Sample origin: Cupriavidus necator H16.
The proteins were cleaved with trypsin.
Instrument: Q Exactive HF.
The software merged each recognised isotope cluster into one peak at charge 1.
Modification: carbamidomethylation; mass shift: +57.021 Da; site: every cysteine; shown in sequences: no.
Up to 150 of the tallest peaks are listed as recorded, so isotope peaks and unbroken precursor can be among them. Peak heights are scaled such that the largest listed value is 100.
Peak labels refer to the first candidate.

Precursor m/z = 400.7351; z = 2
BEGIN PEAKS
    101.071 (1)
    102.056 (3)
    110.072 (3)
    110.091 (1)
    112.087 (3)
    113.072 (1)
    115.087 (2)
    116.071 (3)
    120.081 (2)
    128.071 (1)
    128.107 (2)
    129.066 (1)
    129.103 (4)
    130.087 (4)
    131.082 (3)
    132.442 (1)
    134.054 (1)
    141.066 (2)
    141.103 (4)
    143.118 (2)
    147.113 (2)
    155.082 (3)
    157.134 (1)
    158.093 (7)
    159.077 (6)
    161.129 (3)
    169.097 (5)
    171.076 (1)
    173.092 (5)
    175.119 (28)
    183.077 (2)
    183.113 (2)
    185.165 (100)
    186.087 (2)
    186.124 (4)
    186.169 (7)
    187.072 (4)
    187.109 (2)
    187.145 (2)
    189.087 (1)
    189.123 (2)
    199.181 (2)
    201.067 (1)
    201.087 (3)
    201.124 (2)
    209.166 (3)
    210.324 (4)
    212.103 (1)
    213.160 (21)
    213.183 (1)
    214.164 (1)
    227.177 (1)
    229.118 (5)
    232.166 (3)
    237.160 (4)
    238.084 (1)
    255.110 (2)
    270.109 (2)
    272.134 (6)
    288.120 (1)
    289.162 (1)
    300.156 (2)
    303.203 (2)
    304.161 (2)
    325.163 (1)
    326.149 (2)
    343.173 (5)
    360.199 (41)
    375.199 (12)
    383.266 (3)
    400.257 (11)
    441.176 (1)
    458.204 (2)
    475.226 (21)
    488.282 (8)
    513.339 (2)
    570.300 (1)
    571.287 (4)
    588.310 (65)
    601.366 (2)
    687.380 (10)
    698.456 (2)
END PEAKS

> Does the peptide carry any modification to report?
Modifications to report: none.

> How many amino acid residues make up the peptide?
The peptide has 7 residues.

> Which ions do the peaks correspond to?
mz,ion
175.12,y1
289.16,y2
360.20,y3
475.23,y4
588.31,y5
687.38,y6
213.16,b2
158.09,y1-NH3
272.13,y2-NH3
343.17,y3-NH3
458.20,y4-NH3
570.30,y5-H2O
571.29,y5-NH3
185.17,a2
159.08,internal-DA-CO
186.09,internal-AN
187.07,internal-DA
201.12,internal-LD-CO
229.12,internal-LD
300.16,internal-LDA
112.09,immonium R-NH3
186.17,a2 M+1
214.16,b2 M+1

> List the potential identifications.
{"LVLDANR": "confident"}